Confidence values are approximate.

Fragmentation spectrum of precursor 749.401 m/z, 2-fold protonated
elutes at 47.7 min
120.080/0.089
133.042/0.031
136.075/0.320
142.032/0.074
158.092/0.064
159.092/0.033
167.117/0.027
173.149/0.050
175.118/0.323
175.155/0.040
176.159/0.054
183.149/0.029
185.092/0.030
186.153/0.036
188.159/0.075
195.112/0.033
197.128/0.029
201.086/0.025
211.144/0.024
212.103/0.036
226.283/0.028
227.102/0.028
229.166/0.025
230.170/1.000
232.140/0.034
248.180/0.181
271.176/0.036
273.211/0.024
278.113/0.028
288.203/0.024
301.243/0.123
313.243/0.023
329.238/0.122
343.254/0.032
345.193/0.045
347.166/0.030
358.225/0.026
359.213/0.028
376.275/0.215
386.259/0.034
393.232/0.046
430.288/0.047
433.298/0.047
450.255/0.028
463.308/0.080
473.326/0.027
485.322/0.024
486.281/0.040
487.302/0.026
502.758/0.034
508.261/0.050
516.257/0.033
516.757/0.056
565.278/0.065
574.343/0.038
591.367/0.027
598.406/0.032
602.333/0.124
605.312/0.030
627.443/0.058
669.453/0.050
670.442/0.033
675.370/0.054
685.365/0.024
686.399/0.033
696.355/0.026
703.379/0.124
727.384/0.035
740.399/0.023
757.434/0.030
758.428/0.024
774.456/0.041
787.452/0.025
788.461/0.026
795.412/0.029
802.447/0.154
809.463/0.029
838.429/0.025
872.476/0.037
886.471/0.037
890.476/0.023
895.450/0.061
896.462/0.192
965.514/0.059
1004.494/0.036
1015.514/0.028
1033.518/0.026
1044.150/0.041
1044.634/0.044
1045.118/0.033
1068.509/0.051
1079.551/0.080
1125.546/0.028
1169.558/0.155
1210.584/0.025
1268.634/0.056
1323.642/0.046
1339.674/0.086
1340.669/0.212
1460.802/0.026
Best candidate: [TMT6plex]-VTGDTVYNMLR
Reliability: 99%
Modified residues: a TMT 6/10/11-plex tag on the N-terminus | Molecular formula: C62[13C]4H109N16[15N]O20S | Monoisotopic mass: 1496.7860 Da | Matched intensity: 49% | Backbone bonds with an ion: 10 of 10 | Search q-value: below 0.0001 | From protein: Spliceosome-associated protein CWC27 homolog (CWC27, Q6UX04) | Residues: 133-143
Labelled peaks: 136.075 -> immonium Y, 158.092 -> y1-NH3+, 175.118 -> y1+, 230.170 -> intact tag, 271.176 -> y2-NH3+, 288.203 -> y2+, 301.243 -> a1+, 329.238 -> b1+, 430.288 -> b2+, 487.302 -> b3+, 516.257 -> y4-NH3+, 602.333 -> b4+, 685.365 -> b5-H2O+, 696.355 -> y5+, 703.379 -> b5+, 740.399 -> parent-H2O++, 774.456 -> a6+, 795.412 -> y6+, 802.447 -> b6+, 896.462 -> y7+, 965.514 -> b7+, 1068.509 -> y9+, 1079.551 -> b8+, 1169.558 -> y10+, 1210.584 -> b9+

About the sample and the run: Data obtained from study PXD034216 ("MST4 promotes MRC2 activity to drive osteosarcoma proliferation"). In terms of species, the sample is from Homo sapiens. The sample: strain: SaOS-2; material: osteosarcoma cells; tmt mix: MST4 overexpression and empty vector control, three replicates each. Digestion of the proteins employed trypsin. Spectra were recorded on Orbitrap Fusion using HCD fragmentation.